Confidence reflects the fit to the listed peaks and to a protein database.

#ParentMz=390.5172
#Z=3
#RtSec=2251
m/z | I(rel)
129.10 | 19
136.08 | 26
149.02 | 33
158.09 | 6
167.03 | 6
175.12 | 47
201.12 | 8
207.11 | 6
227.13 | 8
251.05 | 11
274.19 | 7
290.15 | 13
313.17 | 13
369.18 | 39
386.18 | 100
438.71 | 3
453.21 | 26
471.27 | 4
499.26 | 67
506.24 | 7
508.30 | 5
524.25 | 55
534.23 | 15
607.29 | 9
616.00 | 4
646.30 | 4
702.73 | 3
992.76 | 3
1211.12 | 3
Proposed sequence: RGGDLM[Oxidation]AYDR (prob. 0.99)
Elemental formula: C47H76N16O17S | Precursor error: +0.2 ppm | Matched intensity: 73% | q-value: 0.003 | Organism: Homo sapiens | Precursor neutral mass: 1168.530 Da | Peptide ends: one end was not made by the enzyme
Peak annotations: Imm-Y = 136.08 | y1-NH3 = 158.09 | y1 = 175.12 | y2 = 290.15 | parent-CH4SO^3+ = 369.18 | b4 = 386.18 | y3 = 453.21 | a5 = 471.27 | b5 = 499.26 | y4-H2O = 506.24 | y4 = 524.25 | y5-CH4SO = 607.29 | b6 = 646.30

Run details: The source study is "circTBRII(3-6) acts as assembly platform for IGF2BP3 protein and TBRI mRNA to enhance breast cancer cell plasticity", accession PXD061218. The sample was obtained from Homo sapiens. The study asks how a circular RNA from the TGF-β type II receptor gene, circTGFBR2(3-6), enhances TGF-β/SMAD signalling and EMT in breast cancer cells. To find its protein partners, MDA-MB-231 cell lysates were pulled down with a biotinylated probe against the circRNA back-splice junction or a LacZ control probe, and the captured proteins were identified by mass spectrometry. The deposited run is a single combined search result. The sample: strain: MDA-MB-231; material: cell lysate; extract: RNA pull-down with biotinylated antisense probe, on-bead tryptic digest. The enzyme used for digestion was trypsin. The mass spectrometer used was Orbitrap Exploris 480, with HCD as the fragmentation method.